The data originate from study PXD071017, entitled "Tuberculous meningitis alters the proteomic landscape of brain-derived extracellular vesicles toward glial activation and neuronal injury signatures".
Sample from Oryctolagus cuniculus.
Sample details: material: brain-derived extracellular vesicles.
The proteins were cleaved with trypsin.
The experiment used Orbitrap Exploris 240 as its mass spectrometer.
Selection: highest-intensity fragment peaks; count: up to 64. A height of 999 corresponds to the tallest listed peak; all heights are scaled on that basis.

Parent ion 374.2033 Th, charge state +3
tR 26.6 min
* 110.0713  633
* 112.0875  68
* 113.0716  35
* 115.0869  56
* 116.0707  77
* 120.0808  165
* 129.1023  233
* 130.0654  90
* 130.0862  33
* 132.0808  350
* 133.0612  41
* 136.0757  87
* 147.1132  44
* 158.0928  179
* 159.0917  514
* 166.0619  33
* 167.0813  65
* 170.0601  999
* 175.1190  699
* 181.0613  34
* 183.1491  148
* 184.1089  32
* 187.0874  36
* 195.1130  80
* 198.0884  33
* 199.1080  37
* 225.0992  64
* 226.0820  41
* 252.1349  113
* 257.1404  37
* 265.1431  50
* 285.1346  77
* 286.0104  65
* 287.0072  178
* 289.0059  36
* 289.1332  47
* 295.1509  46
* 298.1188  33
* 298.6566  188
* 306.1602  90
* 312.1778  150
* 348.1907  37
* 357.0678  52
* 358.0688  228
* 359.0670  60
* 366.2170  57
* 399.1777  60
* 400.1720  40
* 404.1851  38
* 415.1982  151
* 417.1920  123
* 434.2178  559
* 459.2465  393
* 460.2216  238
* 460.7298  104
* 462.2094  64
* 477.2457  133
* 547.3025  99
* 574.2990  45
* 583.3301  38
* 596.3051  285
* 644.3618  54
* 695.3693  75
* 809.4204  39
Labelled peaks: y(1) at 175.1190 | y(3) at 434.2178 | b(4)-NH3 at 460.2216 | y(1)-NH3 at 158.0928 | b(4) at 477.2457 | y(3)-NH3 at 417.1920 | y(4) at 547.3025 | y(2) at 306.1602 | imm(Y) at 136.0757 | imm(R-NH3) at 112.0875 | y(5) at 644.3618 | y(2)-NH3 at 289.1332 | b(5) at 574.2990
Candidate peptides:
- KYGQPIQMR (very high, 99%)
PTMs: none; Calculated mass: 1119.5859 Da; Matched intensity: 27%; Cleavages seen: 5 of 8; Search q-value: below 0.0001; Protein match: Heat shock 70 kDa protein 4L (HSPA4L, G1U0U5); Position in protein: 849-857; Protein's organism: Oryctolagus cuniculus; Precursor neutral mass: 1119.588 Da